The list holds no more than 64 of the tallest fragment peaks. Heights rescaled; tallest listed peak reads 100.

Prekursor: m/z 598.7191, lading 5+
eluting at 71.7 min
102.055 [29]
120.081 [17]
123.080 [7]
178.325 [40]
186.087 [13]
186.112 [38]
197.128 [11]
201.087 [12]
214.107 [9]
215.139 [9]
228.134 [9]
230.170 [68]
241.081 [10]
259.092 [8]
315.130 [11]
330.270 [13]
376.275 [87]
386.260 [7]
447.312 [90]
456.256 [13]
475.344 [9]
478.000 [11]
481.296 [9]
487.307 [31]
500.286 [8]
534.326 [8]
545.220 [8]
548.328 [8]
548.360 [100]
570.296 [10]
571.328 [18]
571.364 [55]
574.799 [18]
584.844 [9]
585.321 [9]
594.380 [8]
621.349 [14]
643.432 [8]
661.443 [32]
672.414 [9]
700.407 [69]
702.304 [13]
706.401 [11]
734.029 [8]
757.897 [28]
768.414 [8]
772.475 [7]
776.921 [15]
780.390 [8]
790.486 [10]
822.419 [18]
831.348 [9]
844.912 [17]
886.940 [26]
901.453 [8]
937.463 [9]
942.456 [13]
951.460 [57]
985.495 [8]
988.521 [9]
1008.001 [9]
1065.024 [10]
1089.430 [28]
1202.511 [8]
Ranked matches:
* [+229.1629]-IK[+100.0160]ELTERAEDEEEINAELTAK[+229.1629]: 90%
Mods: a TMT 6/10/11-plex tag on the N-terminus, succinylation on K2 and a TMT 6/10/11-plex tag on K21 | Formula: C122[13C]8H215N29[15N]2O48 | Calculated mass: 2988.5545 Da | Bond coverage: 13 of 20 | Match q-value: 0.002 | Organism: Mus musculus | Observed mass: 2988.559 Da
Fragment matches: 102.055 (imm(E)), 186.087 (int NA), 197.128 (int LT-H2O), 201.087 (int AE), 215.139 (int LT), 228.134 (int IN), 230.170 (intact tag), 241.081 (int EE-H2O), 259.092 (int EE), 315.130 (int NAE), 376.275 (y1), 447.312 (y2), 500.286 (int LTER), 548.360 (y3), 571.364 (b2), 643.432 (y4-H2O), 661.443 (y4), 672.414 (a3), 700.407 (b3), 734.029 (b16+++), 757.897 (b10++), 772.475 (y5-H2O), 790.486 (y5), 822.419 (b11++), 886.940 (b12++), 942.456 (b13-H2O++), 951.460 (b13++), 1008.001 (b14++), 1065.024 (b15++)

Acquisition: Species: Mus musculus. Sample conditions: strain: C57BL/6J; material: quadriceps muscle; extract: TiO2 phosphopeptide enrichment (acetyl-lysine flow-through); sex: male; mixed groups: young, aged, aged + Corylin, pooled reference. Enzyme: trypsin. The mass spectrometer used for acquisition was Orbitrap Fusion Lumos.